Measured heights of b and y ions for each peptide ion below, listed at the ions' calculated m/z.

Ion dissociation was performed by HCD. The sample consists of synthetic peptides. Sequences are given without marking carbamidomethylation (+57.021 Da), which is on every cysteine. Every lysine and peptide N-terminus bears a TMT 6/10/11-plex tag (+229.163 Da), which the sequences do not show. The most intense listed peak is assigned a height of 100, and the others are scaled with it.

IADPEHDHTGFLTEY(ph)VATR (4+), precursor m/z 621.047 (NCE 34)
1) 175.119; I=16.00 [y1]
2) 223.640; I=2.00 [y4^2]
3) 276.167; I=18.01 [y2]
4) 343.254; I=5.00 [b1]
5) 347.204; I=38.99 [y3]
6) 409.676; I=5.00 [y6^2]
7) 414.291; I=3.00 [b2]
8) 415.874; I=2.00 [b9^3]
9) 434.881; I=11.00 [b10^3]
10) 446.272; I=33.01 [y4]
11) 446.740; I=2.00 [b6^2]
12) 460.200; I=22.00 [y7^2]
13) 483.904; I=9.00 [b11^3]
14) 504.253; I=7.00 [b7^2]
15) 516.742; I=2.00 [y8^2]
16) 521.598; I=3.00 [b12^3]
17) 529.318; I=100.00 [b3]
18) 555.281; I=3.00 [b13^3]
19) 572.783; I=16.00 [b8^2]
20) 598.295; I=3.00 [b14^3]
21) 623.307; I=11.00 [b9^2]
22) 626.371; I=2.00 [b4]
23) 651.817; I=41.99 [b10^2]
24) 679.305; I=2.00 [b15^3]
25) 689.302; I=50.98 [y5]
26) 725.352; I=64.01 [b11^2]
27) 755.414; I=7.00 [b5]
28) 781.894; I=20.00 [b12^2]
29) 818.344; I=27.00 [y6]
30) 832.418; I=1.00 [b13^2]
31) 892.473; I=2.00 [b6]
32) 896.939; I=4.00 [b14^2]
33) 919.392; I=30.00 [y7]
34) 1007.500; I=4.00 [b7]
35) 1018.454; I=1.00 [b15^2]
36) 1032.476; I=2.00 [y8]

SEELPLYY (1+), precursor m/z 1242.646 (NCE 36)
1) 317.202; I=9.00 [b1]
2) 345.145; I=4.00 [y2]
3) 446.245; I=31.01 [b2]
4) 555.281; I=1.00 [y4]
5) 575.287; I=100.00 [b3]
6) 688.371; I=31.01 [b4]
7) 785.424; I=12.00 [b5]
8) 898.508; I=6.00 [b6]

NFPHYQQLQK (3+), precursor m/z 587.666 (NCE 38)
1) 344.213; I=20.00 [b1]
2) 363.200; I=77.00 [b4^2]
3) 376.276; I=35.01 [y1]
4) 444.732; I=17.00 [b5^2]
5) 491.282; I=100.00 [b2]
6) 504.334; I=39.99 [y2]
7) 508.761; I=25.00 [b6^2]
8) 572.790; I=13.00 [b7^2]
9) 587.333; I=18.99 [y7^2]
10) 588.334; I=39.99 [b3]
11) 617.418; I=35.01 [y3]
12) 629.333; I=3.00 [b8^2]
13) 635.859; I=3.00 [y8^2]
14) 725.393; I=35.01 [b4]
15) 745.477; I=21.00 [y4]
16) 873.536; I=14.00 [y5]
17) 888.457; I=6.00 [b5]
18) 1016.515; I=3.00 [b6]
19) 1036.599; I=6.00 [y6]

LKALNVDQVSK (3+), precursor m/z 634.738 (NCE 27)
1) 376.276; I=5.55 [y1]
2) 386.278; I=5.55 [b3^2]
3) 442.820; I=16.66 [b4^2]
4) 463.308; I=44.43 [y2]
5) 499.842; I=27.78 [b5^2]
6) 549.376; I=33.33 [b6^2]
7) 562.376; I=16.66 [y3]
8) 606.889; I=100.00 [b7^2]
9) 670.919; I=50.00 [b8^2]
10) 690.435; I=27.78 [y4]
11) 720.453; I=38.89 [b9^2]
12) 780.480; I=5.55 [y10^2]
13) 805.462; I=16.66 [y5]

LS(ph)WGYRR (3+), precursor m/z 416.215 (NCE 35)
1) 166.114; I=4.00 [y2^2]
2) 175.119; I=100.00 [y1]
3) 247.645; I=11.00 [y3^2]
4) 276.156; I=24.00 [y4^2]
5) 331.220; I=5.00 [y2]
6) 343.254; I=29.00 [b1]
7) 369.196; I=48.00 [y5^2]
8) 494.283; I=5.00 [y3]
9) 551.305; I=12.00 [y4]

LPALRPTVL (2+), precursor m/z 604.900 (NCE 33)
1) 231.170; I=6.00 [y2]
2) 343.254; I=100.00 [b1]
3) 390.768; I=28.00 [b5^2]
4) 429.271; I=7.00 [y4]
5) 433.777; I=3.00 [y8^2]
6) 439.295; I=1.00 [b6^2]
7) 440.307; I=1.00 [b2]
8) 489.819; I=4.00 [b7^2]
9) 511.344; I=6.00 [b3]
10) 539.353; I=13.00 [b8^2]
11) 585.372; I=2.00 [y5]
12) 624.428; I=5.00 [b4]
13) 769.493; I=1.00 [y7]
14) 780.529; I=1.00 [b5]
15) 866.546; I=62.01 [y8]

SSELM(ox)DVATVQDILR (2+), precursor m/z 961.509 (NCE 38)
1) 175.119; I=66.99 [y1]
2) 288.203; I=12.00 [y2]
3) 317.202; I=36.01 [b1]
4) 401.287; I=100.00 [y3]
5) 404.234; I=24.00 [b2]
6) 516.314; I=11.00 [y4]
7) 533.277; I=81.98 [b3]
8) 644.373; I=10.00 [y5]
9) 646.361; I=38.99 [b4]
10) 743.441; I=12.00 [y6]
11) 793.396; I=5.00 [b5]
12) 908.423; I=18.01 [b6]
13) 915.526; I=23.00 [y8]
14) 1007.492; I=6.00 [b7]
15) 1014.594; I=66.02 [y9]
16) 1078.529; I=5.00 [b8]
17) 1129.621; I=17.00 [y10]
18) 1179.576; I=3.00 [b9]

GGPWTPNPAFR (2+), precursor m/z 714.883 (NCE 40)
1) 175.119; I=95.02 [y1]
2) 287.192; I=50.98 [b1]
3) 322.187; I=13.00 [y2]
4) 344.213; I=66.99 [b2]
5) 393.224; I=4.00 [y3]
6) 441.266; I=10.00 [b3]
7) 490.277; I=50.00 [y4]
8) 604.320; I=4.00 [y5]
9) 627.345; I=62.99 [b4]
10) 701.373; I=72.02 [y6]
11) 728.393; I=100.00 [b5]
12) 802.421; I=15.00 [y7]
13) 939.489; I=50.98 [b7]
14) 988.500; I=6.00 [y8]
15) 1085.553; I=11.00 [y9]
16) 1107.578; I=5.00 [b9]
17) 1142.574; I=10.00 [y10]

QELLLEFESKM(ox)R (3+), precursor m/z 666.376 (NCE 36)
1) 120.081; I=30.00 [immonium F]
2) 175.119; I=39.99 [y1]
3) 358.229; I=30.00 [b1]
4) 383.726; I=10.00 [y4^2]
5) 487.271; I=60.01 [b2]
6) 521.781; I=20.00 [y6^2]
7) 600.355; I=70.02 [b3]
8) 713.440; I=100.00 [b4]
9) 826.524; I=50.00 [b5]
10) 838.487; I=20.00 [b10^2]
11) 955.566; I=60.01 [b6]
12) 1102.635; I=10.00 [b7]
13) 1231.677; I=10.00 [b8]

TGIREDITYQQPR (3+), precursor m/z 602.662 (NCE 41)
1) 175.119; I=17.00 [y1]
2) 272.172; I=29.00 [y2]
3) 329.216; I=13.00 [b4^2]
4) 331.218; I=7.00 [b1]
5) 388.239; I=24.00 [b2]
6) 393.737; I=7.00 [b5^2]
7) 400.230; I=10.00 [y3]
8) 451.251; I=100.00 [b6^2]
9) 501.323; I=27.00 [b3]
10) 507.793; I=11.00 [b7^2]
11) 528.289; I=20.00 [y4]
12) 558.317; I=30.00 [b8^2]
13) 639.848; I=18.01 [b9^2]
14) 653.331; I=2.00 [y10^2]
15) 691.352; I=28.00 [y5]
16) 703.878; I=21.00 [b10^2]
17) 709.873; I=1.00 [y11^2]
18) 738.384; I=6.00 [y12^2]
19) 767.907; I=6.00 [b11^2]
20) 792.400; I=41.99 [y6]
21) 901.494; I=4.00 [b6]
22) 905.484; I=42.99 [y7]
23) 1014.578; I=2.00 [b7]
24) 1020.511; I=12.00 [y8]
25) 1115.626; I=3.00 [b8]
26) 1149.553; I=12.00 [y9]
27) 1278.689; I=3.00 [b9]
28) 1406.748; I=2.00 [b10]